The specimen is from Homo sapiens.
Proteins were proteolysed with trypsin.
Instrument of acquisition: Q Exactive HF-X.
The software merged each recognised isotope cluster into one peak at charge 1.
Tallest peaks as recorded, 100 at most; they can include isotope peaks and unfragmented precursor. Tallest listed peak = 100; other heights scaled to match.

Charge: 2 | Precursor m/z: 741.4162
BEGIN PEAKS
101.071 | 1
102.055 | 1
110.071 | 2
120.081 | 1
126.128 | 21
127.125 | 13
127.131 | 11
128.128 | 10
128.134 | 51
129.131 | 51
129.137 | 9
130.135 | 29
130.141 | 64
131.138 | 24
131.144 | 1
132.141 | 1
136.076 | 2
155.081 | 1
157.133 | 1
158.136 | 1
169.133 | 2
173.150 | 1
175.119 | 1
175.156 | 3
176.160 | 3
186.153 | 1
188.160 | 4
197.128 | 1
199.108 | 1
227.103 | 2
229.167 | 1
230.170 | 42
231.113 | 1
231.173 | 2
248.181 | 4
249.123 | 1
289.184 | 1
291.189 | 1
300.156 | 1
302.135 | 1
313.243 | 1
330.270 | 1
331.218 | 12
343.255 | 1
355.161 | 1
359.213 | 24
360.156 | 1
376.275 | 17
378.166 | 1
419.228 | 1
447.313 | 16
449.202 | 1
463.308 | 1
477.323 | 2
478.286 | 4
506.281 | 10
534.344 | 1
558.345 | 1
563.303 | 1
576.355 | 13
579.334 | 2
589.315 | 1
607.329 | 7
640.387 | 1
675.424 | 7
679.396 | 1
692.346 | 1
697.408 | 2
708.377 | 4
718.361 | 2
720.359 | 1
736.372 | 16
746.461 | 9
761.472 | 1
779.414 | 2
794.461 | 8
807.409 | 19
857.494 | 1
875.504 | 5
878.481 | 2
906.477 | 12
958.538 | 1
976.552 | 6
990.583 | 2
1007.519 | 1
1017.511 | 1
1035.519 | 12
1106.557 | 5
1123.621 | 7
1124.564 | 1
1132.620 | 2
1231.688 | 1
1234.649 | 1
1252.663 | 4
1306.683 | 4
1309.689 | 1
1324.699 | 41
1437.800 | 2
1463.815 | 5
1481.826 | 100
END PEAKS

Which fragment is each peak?
| m/z | ion |
|---|---|
| 376.28 | y1 |
| 447.31 | y2 |
| 576.36 | y3 |
| 675.42 | y4 |
| 746.46 | y5 |
| 875.50 | y6 |
| 976.55 | y7 |
| 1123.62 | y8 |
| 359.21 | b1 |
| 506.28 | b2 |
| 607.33 | b3 |
| 736.37 | b4 |
| 807.41 | b5 |
| 906.48 | b6 |
| 1035.52 | b7 |
| 1106.56 | b8 |
| 558.35 | y3-H2O |
| 857.49 | y6-H2O |
| 958.54 | y7-H2O |
| 589.32 | b3-H2O |
| 718.36 | b4-H2O |
| 1017.51 | b7-H2O |
| 331.22 | a1 |
| 478.29 | a2 |
| 579.33 | a3 |
| 708.38 | a4 |
| 779.41 | a5 |
| 878.48 | a6 |
| 1007.52 | a7 |
| 1481.83 | precursor |
| 231.11 | FT-H2O internal |
| 249.12 | FT internal |
| 300.16 | EAV internal |
| 302.14 | TEA internal |
| 360.16 | FTE-H2O internal |
| 378.17 | FTE internal |
| 449.20 | FTEA internal |
| 102.06 | imm(E) |
| 120.08 | imm(F) |
| 230.17 | intact tag |
| 126.13 | reporter |
| 127.13 | reporter |
| 127.13 | reporter |
| 128.13 | reporter |
| 128.13 | reporter |
| 129.13 | reporter |
| 129.14 | reporter |
| 130.14 | reporter |
| 130.14 | reporter |
| 131.14 | reporter |
| 131.14 | reporter |
| 132.14 | reporter M+1 |
| 231.17 | intact tag M+1 |

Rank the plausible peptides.
(+229.16)-EFTEAVEAK(+229.16), 99%

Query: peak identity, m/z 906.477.
That peak, m/z 906.477, is b6: the first 6 residues (EFTEAV), charge 1+.

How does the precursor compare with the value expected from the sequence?
By calculation the m/z is 741.4162, which means an error of 0.0 ppm.

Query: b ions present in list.
b1, b2, b3, b4, b5, b6, b7 and b8.

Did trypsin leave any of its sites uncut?
None were missed.